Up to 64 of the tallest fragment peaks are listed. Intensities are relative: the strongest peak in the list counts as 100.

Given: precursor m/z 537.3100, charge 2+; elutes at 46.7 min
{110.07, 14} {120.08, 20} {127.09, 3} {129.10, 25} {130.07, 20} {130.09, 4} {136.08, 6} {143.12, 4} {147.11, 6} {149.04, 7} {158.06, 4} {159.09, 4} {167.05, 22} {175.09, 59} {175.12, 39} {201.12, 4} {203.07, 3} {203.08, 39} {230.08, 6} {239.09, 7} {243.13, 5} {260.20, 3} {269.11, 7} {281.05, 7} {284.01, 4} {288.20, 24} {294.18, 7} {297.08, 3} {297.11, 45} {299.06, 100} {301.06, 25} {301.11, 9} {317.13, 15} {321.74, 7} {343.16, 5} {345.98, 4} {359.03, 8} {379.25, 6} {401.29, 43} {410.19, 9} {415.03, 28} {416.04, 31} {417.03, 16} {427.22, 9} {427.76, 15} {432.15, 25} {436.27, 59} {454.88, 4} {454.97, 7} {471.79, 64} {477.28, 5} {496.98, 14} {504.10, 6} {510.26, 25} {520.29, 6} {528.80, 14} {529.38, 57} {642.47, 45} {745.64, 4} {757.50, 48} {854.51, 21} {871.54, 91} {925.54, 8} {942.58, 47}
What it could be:
1. MANDLKLLR (99%)
PTMs: none
Molecular formula: C46H84N14O13S
Calculated monoisotopic mass: 1072.6063 Da
Precursor mass error: -0.8 ppm
Explained intensity: 58%
Source protein: Glutathione S-transferase kappa 1 (GSTK1, Q9Y2Q3)
Location: 66-74
Species: Homo sapiens
Precursor neutral mass: 1072.605 Da
Ions assigned:
a2 175.09
y1 175.12
b2 203.08
internal ND 230.08
y2 288.20
internal AND 301.11
b3 317.13
y5²⁺ 321.74
internal NDL 343.16
y6²⁺ 379.25
y3 401.29
y7-NH3²⁺ 427.76
b4 432.15
y7²⁺ 436.27
y8²⁺ 471.79
parent-NH3²⁺ 528.80
y4 529.38
y5 642.47
y6 757.50
y7-NH3 854.51
y7 871.54
y8-NH3 925.54
y8 942.58

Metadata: The specimen is from Homo sapiens. Ion dissociation was performed by HCD.